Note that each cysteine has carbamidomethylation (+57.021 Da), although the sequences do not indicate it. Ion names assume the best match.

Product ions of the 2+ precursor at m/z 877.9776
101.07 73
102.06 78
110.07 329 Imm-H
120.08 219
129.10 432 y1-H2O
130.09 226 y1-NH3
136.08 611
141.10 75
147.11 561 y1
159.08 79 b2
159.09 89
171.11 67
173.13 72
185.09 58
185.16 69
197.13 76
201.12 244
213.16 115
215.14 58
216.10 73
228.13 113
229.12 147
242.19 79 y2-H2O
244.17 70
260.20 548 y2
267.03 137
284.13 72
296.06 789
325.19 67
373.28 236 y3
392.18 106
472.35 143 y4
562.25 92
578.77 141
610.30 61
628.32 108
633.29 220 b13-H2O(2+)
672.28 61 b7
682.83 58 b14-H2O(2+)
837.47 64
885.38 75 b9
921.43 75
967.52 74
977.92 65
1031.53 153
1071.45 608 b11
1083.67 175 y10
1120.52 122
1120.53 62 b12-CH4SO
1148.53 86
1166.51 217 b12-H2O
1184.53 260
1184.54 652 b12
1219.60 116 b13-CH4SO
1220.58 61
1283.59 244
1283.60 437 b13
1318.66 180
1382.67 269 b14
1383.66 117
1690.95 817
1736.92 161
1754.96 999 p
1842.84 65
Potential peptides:
1. GTM[Oxidation]TAGHNVADLVVILK | confident
Molecular formula: C76H131N21O24S
Calculated monoisotopic mass: 1753.9397 Da
Precursor error: +0.6 ppm
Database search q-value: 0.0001
Protein: Interleukin enhancer-binding factor 2 homolog (ilf2, Q6NZ06)

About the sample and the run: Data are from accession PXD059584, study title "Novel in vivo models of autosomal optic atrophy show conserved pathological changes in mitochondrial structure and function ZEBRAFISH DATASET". The sample was taken from Danio rerio. Conditions of this sample: material: larval heads. Protein cleavage by trypsin. Note that the instrument was Q Exactive. Peaks come from MaxQuant's processed lists, in which most multiply charged fragments are given as 1+.